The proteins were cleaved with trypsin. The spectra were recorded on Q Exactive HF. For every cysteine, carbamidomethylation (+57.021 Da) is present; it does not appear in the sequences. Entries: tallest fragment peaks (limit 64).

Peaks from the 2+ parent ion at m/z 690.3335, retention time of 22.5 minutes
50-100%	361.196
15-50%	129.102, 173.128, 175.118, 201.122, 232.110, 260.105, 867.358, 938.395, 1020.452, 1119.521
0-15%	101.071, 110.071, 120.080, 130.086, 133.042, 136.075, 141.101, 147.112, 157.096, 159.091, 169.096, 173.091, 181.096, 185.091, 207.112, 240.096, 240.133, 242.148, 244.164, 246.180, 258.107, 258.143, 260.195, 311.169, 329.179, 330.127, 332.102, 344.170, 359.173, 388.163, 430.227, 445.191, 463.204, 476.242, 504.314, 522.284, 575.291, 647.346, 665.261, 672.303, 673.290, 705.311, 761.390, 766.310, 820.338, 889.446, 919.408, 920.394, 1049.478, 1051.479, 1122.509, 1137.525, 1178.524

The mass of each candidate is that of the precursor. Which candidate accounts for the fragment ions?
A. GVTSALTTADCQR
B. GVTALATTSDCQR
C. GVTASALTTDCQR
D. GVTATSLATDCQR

It's B: GVTALATTSDCQR.

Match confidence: near certain, 99%
Peak assignments: y1 (175.118), y3 (463.204), y5 (665.261), y6 (766.310), y7 (867.358), y8 (938.395), y9 (1051.479), y10 (1122.509), b2 (157.096), b3 (258.143), b4 (329.179), b3-H2O (240.133), b4-H2O (311.169), a2 (129.102), Q immonium (101.071), C(cam) immonium (133.042)